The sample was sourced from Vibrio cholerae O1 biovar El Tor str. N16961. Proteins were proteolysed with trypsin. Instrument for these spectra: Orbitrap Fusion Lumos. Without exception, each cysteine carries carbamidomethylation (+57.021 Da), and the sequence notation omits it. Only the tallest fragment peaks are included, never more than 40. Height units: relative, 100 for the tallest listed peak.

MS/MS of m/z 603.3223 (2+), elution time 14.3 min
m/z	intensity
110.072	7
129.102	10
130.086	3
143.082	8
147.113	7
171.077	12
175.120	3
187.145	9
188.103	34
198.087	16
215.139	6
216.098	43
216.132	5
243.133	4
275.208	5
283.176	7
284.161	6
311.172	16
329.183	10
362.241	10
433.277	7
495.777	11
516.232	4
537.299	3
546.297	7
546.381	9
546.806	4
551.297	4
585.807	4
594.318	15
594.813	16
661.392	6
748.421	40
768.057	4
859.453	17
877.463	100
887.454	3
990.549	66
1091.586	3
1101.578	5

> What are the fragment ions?
147.113 is y1 +K; 275.208 is y2 +K; 362.241 is y3 +S; 433.277 is y4 +A; 661.392 is y6 +DL; 748.421 is y7 +S; 877.463 is y8 +E; 990.549 is y9 +I; 495.777 is y9 2+; 1091.586 is y10 +T; 546.297 is y10 2+; 216.098 is b2 +NT; 329.183 is b3 +I; 129.102 is y1-H2O; 130.086 is y1-NH3; 859.453 is y8-H2O; 537.299 is y10-H2O 2+; 198.087 is b2-H2O; 311.172 is b3-H2O; 188.103 is a2; 594.318 is precursor-H2O 2+; 594.813 is precursor-NH3 2+; 187.145 is internal TI-CO; 215.139 is internal TI; 216.132 is internal SK; 243.133 is internal IE

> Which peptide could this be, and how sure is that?
- NTIESDLASKK (confidence 0.99)